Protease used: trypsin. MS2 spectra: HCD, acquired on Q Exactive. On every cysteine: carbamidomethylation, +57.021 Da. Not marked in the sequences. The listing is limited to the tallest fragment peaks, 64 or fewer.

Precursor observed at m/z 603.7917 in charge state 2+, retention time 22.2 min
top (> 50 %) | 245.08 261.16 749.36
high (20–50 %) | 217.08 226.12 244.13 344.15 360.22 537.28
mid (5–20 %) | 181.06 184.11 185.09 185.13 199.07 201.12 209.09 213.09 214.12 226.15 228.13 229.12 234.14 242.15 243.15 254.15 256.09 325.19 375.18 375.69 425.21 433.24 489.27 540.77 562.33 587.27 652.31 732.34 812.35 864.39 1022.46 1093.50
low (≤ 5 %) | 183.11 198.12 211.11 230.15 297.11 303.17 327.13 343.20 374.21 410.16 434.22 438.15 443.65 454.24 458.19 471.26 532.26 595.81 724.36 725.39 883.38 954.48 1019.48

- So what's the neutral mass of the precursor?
  It comes to 1205.569 Da, via (m/z − 1.00728) × 2.

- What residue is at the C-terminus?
  Arginine, written R.

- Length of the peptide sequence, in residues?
  It has 11 residues.

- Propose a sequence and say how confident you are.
  LAGTDPDYAQR
Assignment confidence: very strong

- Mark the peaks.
  749.36 = y6, 537.28 = y4, 185.13 = b2, 652.31 = y5, 1022.46 = y9, 732.34 = y6-NH3, 864.39 = y7, 242.15 = b3, 375.18 = y6++, 1093.50 = y10, 325.19 = b4-H2O, 374.21 = y3, 303.17 = y2, 343.20 = b4